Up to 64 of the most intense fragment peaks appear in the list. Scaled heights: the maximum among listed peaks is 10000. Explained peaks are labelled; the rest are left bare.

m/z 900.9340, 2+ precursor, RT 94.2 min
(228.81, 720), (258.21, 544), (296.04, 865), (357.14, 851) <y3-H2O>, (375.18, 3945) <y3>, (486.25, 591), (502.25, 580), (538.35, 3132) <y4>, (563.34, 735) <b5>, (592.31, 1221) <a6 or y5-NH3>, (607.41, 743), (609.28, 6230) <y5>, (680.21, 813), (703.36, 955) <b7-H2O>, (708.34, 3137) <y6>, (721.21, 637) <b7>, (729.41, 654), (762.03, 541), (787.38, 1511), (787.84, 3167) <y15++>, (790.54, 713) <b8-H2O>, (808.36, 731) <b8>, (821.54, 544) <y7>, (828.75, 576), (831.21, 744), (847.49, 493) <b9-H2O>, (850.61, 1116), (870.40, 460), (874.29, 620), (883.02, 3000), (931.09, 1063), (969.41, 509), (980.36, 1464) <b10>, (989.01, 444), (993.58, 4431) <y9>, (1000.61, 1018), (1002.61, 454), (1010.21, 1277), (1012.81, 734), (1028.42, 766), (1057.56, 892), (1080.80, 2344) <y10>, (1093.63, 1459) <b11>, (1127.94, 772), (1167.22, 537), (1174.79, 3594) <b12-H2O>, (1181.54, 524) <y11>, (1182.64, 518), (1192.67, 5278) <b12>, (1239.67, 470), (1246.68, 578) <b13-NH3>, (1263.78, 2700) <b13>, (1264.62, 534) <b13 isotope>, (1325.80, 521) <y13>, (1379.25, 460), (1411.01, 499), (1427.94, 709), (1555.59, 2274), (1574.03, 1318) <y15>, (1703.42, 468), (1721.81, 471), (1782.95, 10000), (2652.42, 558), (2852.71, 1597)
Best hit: NITFSGTSGDIVAYNNK
How sure: 0.99
Modifications: none
Chemical formula: C78H121N21O28
Calculated monoisotopic mass: 1799.8690 Da
Intensity explained: 56%
Backbone bonds with an ion: 11 of 16
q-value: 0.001
Species: Desulfonema magnum

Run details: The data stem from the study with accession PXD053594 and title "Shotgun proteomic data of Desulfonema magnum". The material is from Desulfonema magnum str. Montpellier. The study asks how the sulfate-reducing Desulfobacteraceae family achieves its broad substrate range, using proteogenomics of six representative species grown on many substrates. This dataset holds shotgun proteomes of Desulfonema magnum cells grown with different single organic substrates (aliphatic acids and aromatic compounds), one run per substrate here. Sample details: material: cells; medium: fumarate; extract: whole-cell lysate, in-solution tryptic digest (shotgun). For digestion, trypsin was used. Spectra from Bruker Daltonics amaZon series. The fragment scans are low resolution (about ±0.5 m/z).